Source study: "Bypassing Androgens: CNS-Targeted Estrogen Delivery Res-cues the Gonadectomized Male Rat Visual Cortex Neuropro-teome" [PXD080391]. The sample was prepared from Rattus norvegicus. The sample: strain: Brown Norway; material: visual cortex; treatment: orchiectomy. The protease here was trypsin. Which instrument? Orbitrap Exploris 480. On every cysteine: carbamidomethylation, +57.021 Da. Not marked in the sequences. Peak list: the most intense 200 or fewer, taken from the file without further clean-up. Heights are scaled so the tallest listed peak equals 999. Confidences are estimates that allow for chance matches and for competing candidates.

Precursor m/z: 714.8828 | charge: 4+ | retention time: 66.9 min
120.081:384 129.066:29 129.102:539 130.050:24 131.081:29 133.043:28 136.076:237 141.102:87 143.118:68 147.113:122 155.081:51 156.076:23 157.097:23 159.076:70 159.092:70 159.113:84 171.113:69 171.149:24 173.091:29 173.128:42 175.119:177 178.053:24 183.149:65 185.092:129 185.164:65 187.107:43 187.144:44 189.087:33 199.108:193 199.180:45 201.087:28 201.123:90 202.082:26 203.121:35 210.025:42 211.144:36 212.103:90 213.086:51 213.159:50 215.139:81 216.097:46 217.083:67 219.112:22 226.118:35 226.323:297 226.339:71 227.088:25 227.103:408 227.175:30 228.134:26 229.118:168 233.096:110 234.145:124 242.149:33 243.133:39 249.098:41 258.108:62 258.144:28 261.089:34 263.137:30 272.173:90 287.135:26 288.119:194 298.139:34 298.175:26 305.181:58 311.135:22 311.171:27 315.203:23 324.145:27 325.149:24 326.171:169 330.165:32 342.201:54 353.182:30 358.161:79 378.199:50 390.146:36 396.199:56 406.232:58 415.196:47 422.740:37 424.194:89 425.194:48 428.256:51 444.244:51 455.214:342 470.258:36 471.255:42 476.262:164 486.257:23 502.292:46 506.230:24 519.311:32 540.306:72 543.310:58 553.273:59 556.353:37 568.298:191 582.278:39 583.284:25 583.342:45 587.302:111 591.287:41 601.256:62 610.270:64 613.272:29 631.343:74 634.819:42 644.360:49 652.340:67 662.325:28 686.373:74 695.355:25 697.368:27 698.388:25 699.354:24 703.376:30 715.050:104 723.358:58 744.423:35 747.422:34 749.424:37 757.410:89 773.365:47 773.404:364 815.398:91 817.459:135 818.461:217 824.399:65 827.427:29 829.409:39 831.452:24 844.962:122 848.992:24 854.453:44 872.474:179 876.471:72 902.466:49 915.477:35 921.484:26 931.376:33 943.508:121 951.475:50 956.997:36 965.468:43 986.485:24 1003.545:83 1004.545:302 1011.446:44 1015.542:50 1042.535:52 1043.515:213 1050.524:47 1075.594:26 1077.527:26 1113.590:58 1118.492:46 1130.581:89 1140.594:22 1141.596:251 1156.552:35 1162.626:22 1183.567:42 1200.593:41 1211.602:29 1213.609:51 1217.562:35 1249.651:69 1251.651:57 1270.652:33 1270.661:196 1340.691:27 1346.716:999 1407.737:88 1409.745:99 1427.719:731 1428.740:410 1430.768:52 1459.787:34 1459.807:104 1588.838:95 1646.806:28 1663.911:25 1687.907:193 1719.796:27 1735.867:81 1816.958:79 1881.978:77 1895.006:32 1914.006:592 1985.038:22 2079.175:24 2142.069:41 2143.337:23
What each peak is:
  129.102 y1-18
  147.113 y1
  159.113 a2
  187.107 b2
  234.145 y2
  298.139 internal-APE
  298.175 b3-17
  305.181 y3
  315.203 b3
  326.171 internal-PEV
  330.165 internal-EVT
  342.201 internal-VEI
  358.161 internal-EVE
  378.199 b7-18^2
  406.232 y4
  444.244 b4
  455.214 internal-PEVE
  471.255 internal-PSSAK
  486.257 internal-KEDL
  502.292 y5-17
  519.311 y5
  543.310 b5
  568.298 internal-PEVEI
  644.360 b6
  699.354 b13^2
  747.422 y7
  773.404 b7
  854.453 b8-18
  872.474 b8
  876.471 y8
  943.508 b9
  1075.594 y10
  1162.626 y11
  1249.651 y12
  1251.651 b12-17
  1346.716 y13
  1459.807 y14
  1588.838 y15
  1687.907 y16
  1816.958 y17
  1914.006 y18
  1985.038 y19
ID: SVKEVTEVAPEVEIPSSAKEDLLTASK
Probability: 99%
Modified residues: none; Chemical formula: C124H210N30O46; Error: +0.2 ppm; Cleavages seen: 23 of 26; Source protein: Microtubule-associated protein (Map2, A0A8I6GHK9); Organism: Rattus norvegicus; Order not shown by the fragments: S1-V2, A18-K19, D21-L22